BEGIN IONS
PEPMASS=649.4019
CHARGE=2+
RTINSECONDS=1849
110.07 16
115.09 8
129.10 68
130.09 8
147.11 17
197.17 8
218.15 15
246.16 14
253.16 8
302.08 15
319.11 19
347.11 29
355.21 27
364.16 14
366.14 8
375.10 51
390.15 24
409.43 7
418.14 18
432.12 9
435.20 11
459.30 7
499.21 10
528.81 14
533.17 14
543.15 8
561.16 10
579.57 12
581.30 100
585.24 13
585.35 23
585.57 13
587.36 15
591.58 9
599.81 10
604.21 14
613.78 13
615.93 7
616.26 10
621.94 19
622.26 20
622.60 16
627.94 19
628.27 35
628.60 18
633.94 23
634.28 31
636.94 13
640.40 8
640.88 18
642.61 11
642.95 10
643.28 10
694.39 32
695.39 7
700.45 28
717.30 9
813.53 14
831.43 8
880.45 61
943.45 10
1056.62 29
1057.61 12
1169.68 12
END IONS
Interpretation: KLNEILQVRGK - secure
Modified residues: none | Error: +1.1 ppm | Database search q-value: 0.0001 | Protein: Eukaryotic translation initiation factor 3 subunit C (Eif3c, Q8R1B4) | Organism: Mus musculus | Precursor neutral mass: 1296.789 Da
Peak assignments: 129.10 [y1-H2O+] | 130.09 [y1-NH3+] | 147.11 [y1+] | 459.30 [y4+] | 528.81 [y9++] | 585.35 [y10++] | 587.36 [y5+] | 640.40 [p-H2O++] | 640.88 [p-NH3++] | 700.45 [y6+] | 813.53 [y7+] | 1056.62 [y9+] | 1169.68 [y10+]

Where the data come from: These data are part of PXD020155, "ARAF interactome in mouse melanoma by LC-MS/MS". The sample was sourced from Mus musculus. Digested with trypsin. Instrument used: Q Exactive HF-X. Fragmentation used: HCD.